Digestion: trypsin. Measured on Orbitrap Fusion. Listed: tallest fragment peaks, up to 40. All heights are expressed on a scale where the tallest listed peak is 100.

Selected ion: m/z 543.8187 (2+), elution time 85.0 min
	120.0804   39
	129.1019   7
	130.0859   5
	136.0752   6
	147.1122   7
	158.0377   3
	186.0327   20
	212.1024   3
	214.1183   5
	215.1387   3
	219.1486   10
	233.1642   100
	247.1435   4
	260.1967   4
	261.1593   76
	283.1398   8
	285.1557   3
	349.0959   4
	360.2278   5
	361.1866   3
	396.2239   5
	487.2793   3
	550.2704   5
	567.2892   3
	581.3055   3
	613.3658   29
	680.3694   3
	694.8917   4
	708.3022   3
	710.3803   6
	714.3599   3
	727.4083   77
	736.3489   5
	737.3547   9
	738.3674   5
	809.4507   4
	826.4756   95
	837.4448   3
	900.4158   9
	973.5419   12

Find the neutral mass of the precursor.
(m/z − 1.00728) × 2 = 1085.623 Da.

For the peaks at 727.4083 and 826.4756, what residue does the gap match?
Here the gap is 99.0673, a match for valine (V) with its residue mass of 99.0684.

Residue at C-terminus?
Lysine (K).

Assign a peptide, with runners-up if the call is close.
* LFVNAPNALK 0.99

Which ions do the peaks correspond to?
Imm-F 120.08
y_1-H2O 129.10
y_1-NH3 130.09
y_1 147.11
internal PN 212.10
internal VN 214.12
internal FV-CO 219.15
a_2 233.16
internal FV 247.14
y_2 260.20
b_2 261.16
internal NAP 283.14
internal VNA 285.16
b_3 360.23
internal FVN 361.19
internal PNAL 396.22
y_9^2 487.28
y_6 613.37
y_7-NH3 710.38
y_7 727.41
y_8-NH3 809.45
y_8 826.48
y_9 973.54

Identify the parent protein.
Carboxyl transferase domain protein (CLOSTASPAR_05439, C0D841, [Clostridium] asparagiforme), residues 169 to 178.

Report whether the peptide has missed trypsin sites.
No site was missed.

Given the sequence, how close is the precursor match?
-0.4 ppm, based on a calculated m/z of 543.8189.